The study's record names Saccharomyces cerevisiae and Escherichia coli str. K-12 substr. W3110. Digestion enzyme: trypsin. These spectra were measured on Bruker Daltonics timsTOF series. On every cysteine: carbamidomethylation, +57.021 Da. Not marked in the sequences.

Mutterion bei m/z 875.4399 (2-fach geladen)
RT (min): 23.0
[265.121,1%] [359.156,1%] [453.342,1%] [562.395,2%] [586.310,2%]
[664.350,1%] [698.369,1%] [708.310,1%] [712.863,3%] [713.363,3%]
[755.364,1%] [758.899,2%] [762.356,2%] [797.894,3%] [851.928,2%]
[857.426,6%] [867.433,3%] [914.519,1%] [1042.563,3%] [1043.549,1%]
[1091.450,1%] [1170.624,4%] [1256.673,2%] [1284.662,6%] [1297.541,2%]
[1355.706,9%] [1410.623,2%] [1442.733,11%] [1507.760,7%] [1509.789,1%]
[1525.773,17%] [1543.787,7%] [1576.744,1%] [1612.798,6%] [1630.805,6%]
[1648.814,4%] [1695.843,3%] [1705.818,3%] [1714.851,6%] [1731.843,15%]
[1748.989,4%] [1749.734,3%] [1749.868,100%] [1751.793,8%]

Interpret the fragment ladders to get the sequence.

A precursor at m/z 875.4399 with charge 2+ means a neutral mass of 1748.865 Da.

y ladder (C-terminus first), start = water + proton (19.018):
y? 708.310: +689.292 = an unassigned stretch
y? 1297.541: +589.231 = an unassigned stretch
y? 1410.623: +113.082 = L/I
MH+ - last y ion: 339.25 = an unassigned stretch

From a start of one proton (1.007), the b ions read from the N-terminal end:
b? 453.342: +452.335 = an unassigned stretch
b? 1042.563: +589.221 = an unassigned stretch
b? 1170.624: +128.061 = Q
b? 1284.662: +114.038 = N
b? 1355.706: +71.044 = A
b? 1442.733: +87.027 = S
b? 1543.787: +101.054 = T
b? 1630.805: +87.018 = S
Interval from the last b ion to the full peptide (MH+ less H2O): 101.06 = T

From these steps alone: [339.25 Da]L[589.221 Da]QNASTST. Any L could be I.

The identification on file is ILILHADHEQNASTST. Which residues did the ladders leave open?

Gap 339.25 -> ILI (339.252)
Gap 589.221 -> HADHE (589.224)
The peptide's calculated mass is 1748.869 Da.

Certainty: high
Assignments:
453.34 b4
708.31 y7
712.86 b13-H2O 2+
713.36 b13-NH3 2+
762.36 y14 2+
1042.56 b9
1170.62 b10
1256.67 a11
1284.66 b11
1297.54 y12
1355.71 b12
1410.62 y13
1442.73 b13
1525.77 b14-H2O
1543.79 b14
1612.80 b15-H2O
1630.81 b15
1749.87 precursor